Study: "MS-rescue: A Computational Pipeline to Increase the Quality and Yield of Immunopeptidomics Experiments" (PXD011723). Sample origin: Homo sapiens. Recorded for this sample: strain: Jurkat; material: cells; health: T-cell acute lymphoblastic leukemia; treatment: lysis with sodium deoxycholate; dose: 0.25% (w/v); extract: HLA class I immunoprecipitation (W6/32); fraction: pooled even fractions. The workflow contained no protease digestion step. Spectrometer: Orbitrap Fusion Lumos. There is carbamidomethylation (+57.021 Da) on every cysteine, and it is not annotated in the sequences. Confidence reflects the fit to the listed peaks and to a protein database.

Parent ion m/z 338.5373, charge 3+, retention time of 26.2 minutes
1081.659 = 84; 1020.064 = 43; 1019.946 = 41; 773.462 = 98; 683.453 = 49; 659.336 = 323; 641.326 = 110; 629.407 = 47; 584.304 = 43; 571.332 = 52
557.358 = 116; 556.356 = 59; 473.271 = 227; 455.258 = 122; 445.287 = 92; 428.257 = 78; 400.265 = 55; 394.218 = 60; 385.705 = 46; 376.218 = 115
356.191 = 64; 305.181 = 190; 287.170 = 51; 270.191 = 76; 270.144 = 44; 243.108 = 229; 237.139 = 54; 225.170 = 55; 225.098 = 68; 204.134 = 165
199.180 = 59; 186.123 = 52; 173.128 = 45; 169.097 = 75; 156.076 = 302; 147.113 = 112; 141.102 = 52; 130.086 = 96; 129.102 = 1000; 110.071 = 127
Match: ILKGEPATGK - 99%
Modified residues: none
Explained intensity: 60%
Cleavages seen: 7 of 9
Organism: Homo sapiens
Measured neutral mass: 1012.590 Da
Residues whose order the peaks leave open: G4-E5
Peaks accounted for:
1081.659 = 84 ?; 1020.064 = 43 ?; 1019.946 = 41 ?; 773.462 = 98 ?; 683.453 = 49 ?; 659.336 = 323 y7; 641.326 = 110 y7-H2O; 629.407 = 47 ?; 584.304 = 43 y6-H2O; 571.332 = 52 ?
557.358 = 116 ?; 556.356 = 59 ?; 473.271 = 227 y5; 455.258 = 122 y5-H2O; 445.287 = 92 ?; 428.257 = 78 ?; 400.265 = 55 ?; 394.218 = 60 y8(2+); 385.705 = 46 y8-NH3(2+); 376.218 = 115 y4
356.191 = 64 ?; 305.181 = 190 y3; 287.170 = 51 y3-H2O; 270.191 = 76 ?; 270.144 = 44 internal PAT; 243.108 = 229 ?; 237.139 = 54 y5(2+); 225.170 = 55 ?; 225.098 = 68 ?; 204.134 = 165 y2
199.180 = 59 a2; 186.123 = 52 y2-H2O; 173.128 = 45 ?; 169.097 = 75 ?; 156.076 = 302 ?; 147.113 = 112 y1; 141.102 = 52 ?; 130.086 = 96 y1-NH3; 129.102 = 1000 y1-H2O; 110.071 = 127 ?